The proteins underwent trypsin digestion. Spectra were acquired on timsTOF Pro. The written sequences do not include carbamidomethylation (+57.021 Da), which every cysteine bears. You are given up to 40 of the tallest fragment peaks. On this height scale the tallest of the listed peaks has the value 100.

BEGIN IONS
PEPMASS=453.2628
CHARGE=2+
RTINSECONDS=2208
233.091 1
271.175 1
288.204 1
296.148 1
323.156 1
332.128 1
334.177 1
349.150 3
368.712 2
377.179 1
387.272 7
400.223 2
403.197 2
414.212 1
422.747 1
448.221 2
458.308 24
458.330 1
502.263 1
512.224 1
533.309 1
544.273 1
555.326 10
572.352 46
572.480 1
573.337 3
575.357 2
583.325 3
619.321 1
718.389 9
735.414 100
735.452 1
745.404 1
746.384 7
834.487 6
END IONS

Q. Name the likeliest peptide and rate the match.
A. {"AVYNAVLR": "almost certain, 99%"}

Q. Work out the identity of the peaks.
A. 735.41 is y6, 572.35 is y5, 458.31 is y4, 555.33 is y5-NH3, 718.39 is y6-NH3, 387.27 is y3, 834.49 is y7, 349.15 is YNA internal, 448.22 is b4, 288.20 is y2, 334.18 is b3, 271.18 is y2-NH3

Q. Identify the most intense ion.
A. m/z: 735.414 | Ion: y6 | Description: the last 6 residues (YNAVLR), charge 1+

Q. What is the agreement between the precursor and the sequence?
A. Against the calculated m/z of 453.2638, the error is -2.2 ppm.